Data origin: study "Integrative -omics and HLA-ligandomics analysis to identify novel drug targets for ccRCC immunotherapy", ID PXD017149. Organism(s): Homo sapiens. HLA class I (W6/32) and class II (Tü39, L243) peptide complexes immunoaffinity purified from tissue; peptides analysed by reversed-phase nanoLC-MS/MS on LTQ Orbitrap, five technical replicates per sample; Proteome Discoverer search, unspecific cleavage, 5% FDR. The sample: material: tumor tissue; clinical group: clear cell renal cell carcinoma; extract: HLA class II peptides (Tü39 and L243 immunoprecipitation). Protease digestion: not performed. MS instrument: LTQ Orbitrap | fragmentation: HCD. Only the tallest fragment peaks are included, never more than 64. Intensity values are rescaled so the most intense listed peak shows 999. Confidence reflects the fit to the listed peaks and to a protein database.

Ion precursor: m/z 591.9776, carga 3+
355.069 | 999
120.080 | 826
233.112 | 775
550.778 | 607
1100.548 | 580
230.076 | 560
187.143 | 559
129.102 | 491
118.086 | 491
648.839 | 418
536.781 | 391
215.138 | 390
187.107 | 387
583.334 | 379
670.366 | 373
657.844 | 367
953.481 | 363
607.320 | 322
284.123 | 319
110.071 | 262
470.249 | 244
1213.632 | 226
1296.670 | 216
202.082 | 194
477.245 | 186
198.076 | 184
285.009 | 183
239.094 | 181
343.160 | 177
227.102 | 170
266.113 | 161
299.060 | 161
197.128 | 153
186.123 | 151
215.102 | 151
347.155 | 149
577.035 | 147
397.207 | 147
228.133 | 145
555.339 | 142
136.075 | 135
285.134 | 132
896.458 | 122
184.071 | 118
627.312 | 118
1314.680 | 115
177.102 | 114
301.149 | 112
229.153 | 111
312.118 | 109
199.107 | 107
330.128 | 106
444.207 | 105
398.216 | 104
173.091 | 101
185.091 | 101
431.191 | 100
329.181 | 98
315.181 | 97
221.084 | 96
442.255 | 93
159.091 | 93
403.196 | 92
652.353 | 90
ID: GKFHISPEGFLTINDV (99%)
Precursor mass error: +0.7 ppm
Matched intensity: 72%
Bonds covered: 12 of 15
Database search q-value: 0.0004
Protein match: Peroxidasin homolog (PXDN, Q92626)
Organism: Homo sapiens
Residues the ladder does not order: G1-K2, F3-H4, P7-E8
Fragment annotation:
  110.071 H immonium
  118.086 y1
  120.080 F immonium
  185.091 internal-SP
  186.123 b2
  187.143 internal-LT-CO
  197.128 internal-LT-H2O
  199.107 internal-PE-CO
  202.082 internal-ND-CO
  215.102 y2-H2O
  215.138 internal-LT
  227.102 internal-PE
  228.133 internal-IN
  230.076 internal-ND
  233.112 y2
  266.113 internal-PEG-H2O
  284.123 internal-PEG
  285.134 internal-FH
  315.181 b3-H2O
  329.181 internal-TIN
  330.128 y3-NH3
  343.160 internal-IND
  347.155 y3
  398.216 internal-FHI
  431.191 internal-PEGF
  442.255 a4
  444.207 internal-TIND
  470.249 b4
  477.245 b9++
  550.778 b10++
  555.339 a5
  583.334 b5
  607.320 b11++
  648.839 b12-H2O++
  652.353 b6-H2O
  657.844 b12++
  670.366 b6
  896.458 b8
  953.481 b9
  1100.548 b10
  1213.632 b11
  1296.670 b12-H2O
  1314.680 b12